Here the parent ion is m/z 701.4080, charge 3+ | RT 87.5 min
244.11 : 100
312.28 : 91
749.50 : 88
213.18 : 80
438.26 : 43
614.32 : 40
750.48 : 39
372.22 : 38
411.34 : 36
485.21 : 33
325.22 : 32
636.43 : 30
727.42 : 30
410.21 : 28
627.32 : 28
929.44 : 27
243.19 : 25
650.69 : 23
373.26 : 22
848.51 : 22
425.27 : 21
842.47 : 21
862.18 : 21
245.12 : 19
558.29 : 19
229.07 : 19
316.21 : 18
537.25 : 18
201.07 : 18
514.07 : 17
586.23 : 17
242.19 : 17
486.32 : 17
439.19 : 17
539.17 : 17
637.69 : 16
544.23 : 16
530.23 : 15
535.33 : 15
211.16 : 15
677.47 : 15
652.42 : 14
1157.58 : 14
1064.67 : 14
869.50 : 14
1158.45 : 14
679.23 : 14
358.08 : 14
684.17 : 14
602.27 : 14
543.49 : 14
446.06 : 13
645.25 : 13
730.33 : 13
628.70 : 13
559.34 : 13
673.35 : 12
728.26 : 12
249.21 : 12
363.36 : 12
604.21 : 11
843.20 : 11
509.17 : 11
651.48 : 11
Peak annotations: 244.11 = y2 +PQ | 372.22 = y3 +K | 485.21 = y4 +L | 243.19 = y4++ | 614.32 = y5 +E | 727.42 = y6 +L | 842.47 = y7 +D | 929.44 = y8 +S | 1157.58 = y10 +DL | 628.70 = y11++ +V | 677.47 = y12++ +P | 213.18 = b2 +IV | 312.28 = b3 +V | 636.43 = b7 | 749.50 = b8 +I | 728.26 = y6 isotope | 750.48 = b8 isotope
Candidate: IVVPIGGIPVDLSDLELKPQ
Est. probability: 0.99
Next best: none found
Molecular formula: C97H164N22O29
Monoisotopic mass: 2101.2035 Da
Error: -0.6 ppm
Share of listed intensity explained: 46%
Backbone bonds with an ion: 13 of 19
Observed mass: 2101.202 Da
Peptide ends: one end was not made by the enzyme
Order not shown by the fragments: I1-V2, P4-G7, D11-L12, P19-Q20

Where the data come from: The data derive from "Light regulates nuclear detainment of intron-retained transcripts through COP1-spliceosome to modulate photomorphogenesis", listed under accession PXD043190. The sample analysed here came from Arabidopsis thaliana. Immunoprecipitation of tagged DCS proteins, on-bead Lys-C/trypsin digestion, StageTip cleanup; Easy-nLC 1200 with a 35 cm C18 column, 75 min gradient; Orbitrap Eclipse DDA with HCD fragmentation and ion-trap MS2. Conditions of this sample: genotype: DCS6 overexpression (YFP tag); treatment: immunoprecipitation bait DCS6 (YFP tag). Digested with trypsin. These are HCD spectra. Fragment masses are of low resolution, good to about 0.5 m/z.